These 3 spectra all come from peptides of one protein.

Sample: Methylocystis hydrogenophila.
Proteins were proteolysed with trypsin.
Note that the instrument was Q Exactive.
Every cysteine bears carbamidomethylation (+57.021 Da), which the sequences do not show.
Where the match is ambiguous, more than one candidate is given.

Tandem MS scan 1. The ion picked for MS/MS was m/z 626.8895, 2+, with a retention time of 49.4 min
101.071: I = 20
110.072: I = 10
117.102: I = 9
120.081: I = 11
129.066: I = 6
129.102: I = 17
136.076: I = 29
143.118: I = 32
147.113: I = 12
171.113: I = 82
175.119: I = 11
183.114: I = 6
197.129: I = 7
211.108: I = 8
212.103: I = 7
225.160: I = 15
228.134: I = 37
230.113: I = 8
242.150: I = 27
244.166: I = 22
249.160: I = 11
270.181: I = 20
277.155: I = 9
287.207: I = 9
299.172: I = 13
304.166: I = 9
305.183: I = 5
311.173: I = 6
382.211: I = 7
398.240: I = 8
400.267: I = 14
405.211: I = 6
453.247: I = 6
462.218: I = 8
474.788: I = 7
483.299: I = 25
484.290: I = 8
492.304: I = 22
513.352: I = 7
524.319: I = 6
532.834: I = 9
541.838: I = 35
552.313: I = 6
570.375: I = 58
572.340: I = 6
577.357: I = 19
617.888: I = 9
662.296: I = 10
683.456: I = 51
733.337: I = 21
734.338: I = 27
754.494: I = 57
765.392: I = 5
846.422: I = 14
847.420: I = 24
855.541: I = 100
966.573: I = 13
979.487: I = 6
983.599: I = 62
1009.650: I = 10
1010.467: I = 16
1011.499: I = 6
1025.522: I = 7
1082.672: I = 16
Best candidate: VAVQTALGLRPK
Estimated probability: 99%
Identified fragments: 855.541 = y8, 171.113 = b2, 983.599 = y9, 570.375 = y5, 754.494 = y7, 683.456 = y6, 228.134 = internal VQ, 541.838 = y10(2+), 143.118 = a2, 242.150 = internal ALG, 483.299 = y9-H2O(2+), 492.304 = y9(2+), 244.166 = y2, 101.071 = immonium Q, 270.181 = b3, 577.357 = y11(2+), 129.102 = y1-H2O, 1082.672 = y10, 400.267 = y3, 966.573 = y9-NH3, 299.172 = internal AVQ, 147.113 = y1, 532.834 = y10-H2O(2+), 617.888 = precursor-H2O(2+), 398.240 = b4, 230.113 = internal QT, 212.103 = internal QT-H2O, 513.352 = y4, 552.313 = b6-H2O

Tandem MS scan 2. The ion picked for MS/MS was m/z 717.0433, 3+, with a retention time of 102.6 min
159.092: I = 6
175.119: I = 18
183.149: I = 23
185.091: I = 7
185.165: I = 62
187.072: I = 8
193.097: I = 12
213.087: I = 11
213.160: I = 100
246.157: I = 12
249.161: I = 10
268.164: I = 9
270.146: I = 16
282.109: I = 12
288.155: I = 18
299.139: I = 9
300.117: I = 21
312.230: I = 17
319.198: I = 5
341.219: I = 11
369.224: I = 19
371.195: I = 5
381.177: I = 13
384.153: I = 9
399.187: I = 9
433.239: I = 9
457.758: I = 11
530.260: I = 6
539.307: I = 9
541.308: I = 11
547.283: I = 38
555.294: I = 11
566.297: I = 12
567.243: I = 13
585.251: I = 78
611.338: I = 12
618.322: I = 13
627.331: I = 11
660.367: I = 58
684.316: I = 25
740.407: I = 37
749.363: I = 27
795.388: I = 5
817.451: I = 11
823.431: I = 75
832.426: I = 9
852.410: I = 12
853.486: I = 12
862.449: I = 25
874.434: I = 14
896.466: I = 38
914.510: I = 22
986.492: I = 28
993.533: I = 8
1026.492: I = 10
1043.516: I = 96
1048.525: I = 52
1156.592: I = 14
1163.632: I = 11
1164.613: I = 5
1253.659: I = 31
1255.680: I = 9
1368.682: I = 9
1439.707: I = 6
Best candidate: IVVPDSVADPLGYYLNNTAK
Estimated probability: 99%
Identified fragments: 213.160 = b2, 1043.516 = y9, 585.251 = internal PDSVAD, 823.431 = y7, 185.165 = a2, 660.367 = y6, 547.283 = y5, 896.466 = b9, 1253.659 = y11, 986.492 = y8, 300.117 = internal PDS, 312.230 = b3, 1156.592 = y10, 618.322 = y11-H2O(2+), 282.109 = internal PDS-H2O, 611.338 = b6, 213.087 = internal PD, 627.331 = y11(2+), 1163.632 = b12, 1026.492 = y9-NH3, 268.164 = internal PLG, 399.187 = internal VPDS, 1368.682 = y12, 384.153 = internal GYY, 433.239 = y4, 187.072 = internal AD, 993.533 = b10, 185.091 = internal PD-CO, 530.260 = y5-NH3, 1439.707 = y13, 319.198 = y3

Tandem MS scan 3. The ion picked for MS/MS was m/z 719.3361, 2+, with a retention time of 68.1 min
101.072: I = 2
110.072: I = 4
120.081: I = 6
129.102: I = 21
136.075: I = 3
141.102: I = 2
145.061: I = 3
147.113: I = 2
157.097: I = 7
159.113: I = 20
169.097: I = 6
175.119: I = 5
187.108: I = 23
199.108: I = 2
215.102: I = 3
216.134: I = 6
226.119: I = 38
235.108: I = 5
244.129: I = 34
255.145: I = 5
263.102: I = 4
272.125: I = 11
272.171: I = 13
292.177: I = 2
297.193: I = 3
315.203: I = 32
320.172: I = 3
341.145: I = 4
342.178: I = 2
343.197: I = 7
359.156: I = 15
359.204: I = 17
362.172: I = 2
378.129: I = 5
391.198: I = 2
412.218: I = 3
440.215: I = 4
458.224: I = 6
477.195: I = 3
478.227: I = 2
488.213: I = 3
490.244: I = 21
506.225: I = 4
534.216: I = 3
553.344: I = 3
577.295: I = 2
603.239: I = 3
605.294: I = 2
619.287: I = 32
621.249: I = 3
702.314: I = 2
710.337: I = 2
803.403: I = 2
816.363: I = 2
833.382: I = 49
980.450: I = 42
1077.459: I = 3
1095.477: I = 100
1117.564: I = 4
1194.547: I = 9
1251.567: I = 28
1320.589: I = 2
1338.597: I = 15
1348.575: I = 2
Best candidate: VSGVDFDVEM[Oxidation]APR
Estimated probability: 99%
Identified fragments: 833.382 = y7, 980.450 = y8, 226.119 = b3-H2O, 244.129 = b3, 315.203 = a4, 619.287 = y5, 1251.567 = y11, 187.108 = b2, 129.102 = internal GV-CO, 490.244 = y4, 159.113 = a2, 359.156 = internal SGVD, 1338.597 = y12, 272.171 = y2, 272.125 = internal GVD, 1194.547 = y10, 157.097 = internal GV, 343.197 = b4, 216.134 = a3, 458.224 = b5, 169.097 = b2-H2O, 120.081 = immonium F, 378.129 = internal DFD, 235.108 = internal DF-CO, 175.119 = y1, 255.145 = y2-NH3, 440.215 = b5-H2O, 263.102 = internal DF, 145.061 = internal SG, 215.102 = internal VD, 477.195 = internal VDFD, 1077.459 = b10-H2O, 702.314 = b7-H2O, 362.172 = internal VDF, 1320.589 = y12-H2O, 577.295 = a6, 605.294 = b6, 816.363 = y7-NH3, 710.337 = precursor-H2O(2+)

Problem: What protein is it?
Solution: UDP-glucose 4-epimerase (galE, A0ABX6ELG7, Methylocystis rosea).

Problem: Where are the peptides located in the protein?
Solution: IVVPDSVADPLGYYLNNTAK (78-97), VAVQTALGLRPK (194-205), VSGVDFDVEMAPR (270-282).

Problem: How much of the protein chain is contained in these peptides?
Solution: Covered residues: 45/329 (14%).